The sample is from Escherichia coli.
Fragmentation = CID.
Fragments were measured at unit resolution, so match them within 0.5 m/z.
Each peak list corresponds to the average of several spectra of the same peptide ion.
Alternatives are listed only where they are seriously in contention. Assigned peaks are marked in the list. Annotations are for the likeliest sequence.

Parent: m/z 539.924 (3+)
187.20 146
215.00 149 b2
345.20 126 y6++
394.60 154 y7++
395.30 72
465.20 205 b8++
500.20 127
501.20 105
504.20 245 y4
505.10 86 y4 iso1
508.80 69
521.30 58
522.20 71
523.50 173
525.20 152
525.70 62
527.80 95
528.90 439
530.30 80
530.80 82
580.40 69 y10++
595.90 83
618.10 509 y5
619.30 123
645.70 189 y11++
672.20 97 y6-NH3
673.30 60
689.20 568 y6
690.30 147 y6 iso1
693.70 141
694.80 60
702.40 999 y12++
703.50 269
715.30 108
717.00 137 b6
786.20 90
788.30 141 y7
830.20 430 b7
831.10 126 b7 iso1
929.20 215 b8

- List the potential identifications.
  DVLMEEIVANYHAN (prob. 99%)

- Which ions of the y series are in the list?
  y4, y5, y6, y7, y10, y11 and y12.

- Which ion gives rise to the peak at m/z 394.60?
  m/z 394.60: y7++, the last 7 residues (VANYHAN), charge 2+.

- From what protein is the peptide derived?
  Phosphate acetyltransferase (pta, P0A9M8), residues 85 to 98.